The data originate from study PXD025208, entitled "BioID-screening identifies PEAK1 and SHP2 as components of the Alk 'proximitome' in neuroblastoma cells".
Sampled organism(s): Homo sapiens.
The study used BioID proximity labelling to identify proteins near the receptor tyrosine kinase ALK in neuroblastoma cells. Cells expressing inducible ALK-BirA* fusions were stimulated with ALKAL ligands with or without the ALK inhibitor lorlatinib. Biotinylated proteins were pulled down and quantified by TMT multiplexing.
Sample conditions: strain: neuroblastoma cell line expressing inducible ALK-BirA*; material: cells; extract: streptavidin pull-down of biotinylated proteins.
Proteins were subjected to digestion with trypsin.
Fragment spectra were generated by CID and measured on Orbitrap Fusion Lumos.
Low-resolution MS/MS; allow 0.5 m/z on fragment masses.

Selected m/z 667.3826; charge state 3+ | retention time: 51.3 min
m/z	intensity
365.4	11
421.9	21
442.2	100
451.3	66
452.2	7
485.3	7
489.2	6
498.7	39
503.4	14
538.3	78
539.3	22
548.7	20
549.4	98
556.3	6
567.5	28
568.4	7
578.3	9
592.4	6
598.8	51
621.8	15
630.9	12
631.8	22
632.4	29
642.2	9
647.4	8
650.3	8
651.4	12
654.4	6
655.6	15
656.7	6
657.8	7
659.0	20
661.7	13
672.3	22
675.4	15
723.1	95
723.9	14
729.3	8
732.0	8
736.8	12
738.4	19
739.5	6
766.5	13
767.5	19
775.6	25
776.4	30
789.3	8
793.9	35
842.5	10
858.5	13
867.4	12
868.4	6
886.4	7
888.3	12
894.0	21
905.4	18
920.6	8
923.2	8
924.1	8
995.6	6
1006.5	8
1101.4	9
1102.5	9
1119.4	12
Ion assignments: 451.3: y1+ +K[+304.2071]; 538.3: y2+ +S; 651.4: y3+ +I; 738.4: y4+ +S; 867.4: y5+ +E; 995.6: y6+ +Q; 498.7: y6++; 592.4: b3+ +[+304.2071]-TVS; 729.3: b4+ +H; 365.4: b4++; 842.5: b5+ +L; 421.9: b5++; 503.4: b6++ +Y; 567.5: b7++ +Q; 631.8: b8++ +E; 675.4: b9++ +S; 732.0: b10++ +I; 775.6: b11++ +S; 723.1: b10-H2O++; 766.5: b11-H2O++; 661.7: precursor-H2O+++; 452.2: y1+ iso1; 539.3: y2+ iso1; 739.5: y4+ iso1; 868.4: y5+ iso1
Likeliest peptide: [+304.2071]-TVSHLYQESISK[+304.2071]
Est. probability: 0.99
PTMs: a TMTpro tag on the N-terminus and a TMTpro tag on K12
Chemical formula: C77[13C]14H148N18[15N]4O27
From protein: Protein TANC1 (TANC1, Q9C0D5)
Measured neutral mass: 1999.126 Da